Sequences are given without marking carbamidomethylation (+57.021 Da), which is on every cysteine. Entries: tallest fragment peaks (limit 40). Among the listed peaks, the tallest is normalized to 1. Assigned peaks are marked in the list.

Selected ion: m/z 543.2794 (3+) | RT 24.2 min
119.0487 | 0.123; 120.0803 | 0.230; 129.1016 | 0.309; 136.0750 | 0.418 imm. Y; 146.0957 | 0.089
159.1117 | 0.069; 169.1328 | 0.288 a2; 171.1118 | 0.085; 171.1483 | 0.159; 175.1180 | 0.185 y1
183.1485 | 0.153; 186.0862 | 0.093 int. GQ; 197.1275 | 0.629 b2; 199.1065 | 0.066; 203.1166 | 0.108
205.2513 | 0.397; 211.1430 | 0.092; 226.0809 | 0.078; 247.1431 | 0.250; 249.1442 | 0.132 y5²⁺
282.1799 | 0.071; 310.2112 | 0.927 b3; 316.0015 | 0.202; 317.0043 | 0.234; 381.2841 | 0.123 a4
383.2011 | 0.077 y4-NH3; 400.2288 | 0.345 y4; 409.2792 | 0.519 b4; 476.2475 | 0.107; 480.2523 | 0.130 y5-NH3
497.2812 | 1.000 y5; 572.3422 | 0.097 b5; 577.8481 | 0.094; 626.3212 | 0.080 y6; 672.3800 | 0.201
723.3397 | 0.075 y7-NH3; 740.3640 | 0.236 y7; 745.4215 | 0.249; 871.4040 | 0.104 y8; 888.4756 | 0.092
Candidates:
1. [Delta:H(2)C(2)]-VALVYGQMNEPPGAR (90%)
Mods: an acetaldehyde adduct on the N-terminus
Mass error: -1.5 ppm
Explained intensity: 61%
Bonds covered: 10 of 14
Species: Mus musculus
Observed mass: 1626.816 Da

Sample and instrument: Sample species: Mus musculus. Experimental condition: genotype: wild type; treatment: anti-DBT antibody pull-down. Proteins were proteolysed with trypsin. Acquisition: HCD on Q Exactive.